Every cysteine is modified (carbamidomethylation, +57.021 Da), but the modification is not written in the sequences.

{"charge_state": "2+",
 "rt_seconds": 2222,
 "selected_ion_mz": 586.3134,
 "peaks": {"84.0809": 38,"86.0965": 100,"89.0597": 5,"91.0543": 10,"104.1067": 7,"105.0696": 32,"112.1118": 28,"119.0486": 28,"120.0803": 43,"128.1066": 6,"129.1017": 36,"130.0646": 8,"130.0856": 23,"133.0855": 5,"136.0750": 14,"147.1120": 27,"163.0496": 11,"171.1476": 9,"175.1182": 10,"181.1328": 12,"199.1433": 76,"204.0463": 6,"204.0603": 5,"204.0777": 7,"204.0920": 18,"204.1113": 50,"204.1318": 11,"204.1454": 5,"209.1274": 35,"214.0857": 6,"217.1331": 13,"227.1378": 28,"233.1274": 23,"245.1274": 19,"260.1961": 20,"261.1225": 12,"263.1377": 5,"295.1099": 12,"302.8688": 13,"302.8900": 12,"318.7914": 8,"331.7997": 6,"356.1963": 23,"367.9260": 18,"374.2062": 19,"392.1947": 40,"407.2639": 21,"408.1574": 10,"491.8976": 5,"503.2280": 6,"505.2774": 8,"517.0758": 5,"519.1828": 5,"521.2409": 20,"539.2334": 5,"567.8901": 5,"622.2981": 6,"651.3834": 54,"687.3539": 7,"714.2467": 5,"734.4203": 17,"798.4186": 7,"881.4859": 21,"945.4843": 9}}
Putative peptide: (+26.02)-LSFM(+15.99)PFFLK
Assignment confidence: strong, 90%
Alternative assignments: -
Mods: an acetaldehyde adduct on the N-terminus and oxidation on M4 | Calculated mass: 1170.6147 Da | Precursor mass error: -2.1 ppm | Explained intensity: 64% | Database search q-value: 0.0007 | Protein's organism: Mus musculus | Observed mass: 1170.612 Da
Fragment matches: 84.0809: imm K-NH3, 86.0965: imm L/I, 112.1118: a1, 120.0803: imm F, 129.1017: y1-H2O, 130.0856: y1-NH3, 147.1120: y1, 199.1433: a2, 209.1274: b2-H2O, 217.1331: internal PF-CO, 227.1378: b2, 245.1274: internal PF, 260.1961: y2, 295.1099: internal FM(+15.99), 356.1963: b3-H2O, 374.2062: b3, 392.1947: internal PFF, 407.2639: y3, 503.2280: b4-H2O, 505.2774: internal PFFL, 521.2409: b4, 539.2334: internal FM(+15.99)PF, 651.3834: y5, 734.4203: y6-CH4SO, 798.4186: y6, 881.4859: y7-CH4SO, 945.4843: y7

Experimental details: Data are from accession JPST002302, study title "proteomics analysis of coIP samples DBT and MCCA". Sample: Mus musculus. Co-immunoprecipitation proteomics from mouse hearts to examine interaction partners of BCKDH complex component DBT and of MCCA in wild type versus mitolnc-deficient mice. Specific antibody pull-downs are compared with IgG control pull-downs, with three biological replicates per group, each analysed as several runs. Enzymatic digestion was performed using trypsin. Recorded with HCD fragmentation (instrument: Q Exactive).